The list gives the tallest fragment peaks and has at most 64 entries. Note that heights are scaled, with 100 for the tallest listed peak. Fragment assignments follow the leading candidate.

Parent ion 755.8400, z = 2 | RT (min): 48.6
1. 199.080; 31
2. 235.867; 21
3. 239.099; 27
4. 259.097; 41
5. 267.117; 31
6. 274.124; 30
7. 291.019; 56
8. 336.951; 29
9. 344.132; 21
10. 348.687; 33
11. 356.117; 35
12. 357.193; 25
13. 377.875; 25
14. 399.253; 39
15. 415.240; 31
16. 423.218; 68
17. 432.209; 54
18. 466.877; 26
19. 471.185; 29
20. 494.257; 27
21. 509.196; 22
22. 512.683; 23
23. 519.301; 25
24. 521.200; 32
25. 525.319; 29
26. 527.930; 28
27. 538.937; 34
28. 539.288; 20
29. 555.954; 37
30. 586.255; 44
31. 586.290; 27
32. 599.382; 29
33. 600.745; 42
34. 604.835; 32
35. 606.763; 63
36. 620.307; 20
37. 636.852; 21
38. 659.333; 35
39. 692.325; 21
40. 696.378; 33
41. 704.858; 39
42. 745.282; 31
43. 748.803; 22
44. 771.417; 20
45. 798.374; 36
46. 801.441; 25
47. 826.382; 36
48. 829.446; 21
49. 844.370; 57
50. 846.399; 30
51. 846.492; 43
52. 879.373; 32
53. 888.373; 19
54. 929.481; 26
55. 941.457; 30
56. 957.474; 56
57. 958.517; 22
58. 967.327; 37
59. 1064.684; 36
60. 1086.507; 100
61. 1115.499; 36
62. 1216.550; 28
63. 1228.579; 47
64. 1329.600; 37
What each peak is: 1086.507 b9, 844.370 b7, 957.474 b8, 1329.600 b11, 826.382 b7-H2O, 586.290 b5
Sequence: VVHSYEELEENY (prob. 50%)

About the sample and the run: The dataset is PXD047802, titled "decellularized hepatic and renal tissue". The sample was obtained from Mus musculus. Proteolysis: trypsin. Instrument of acquisition: impact II.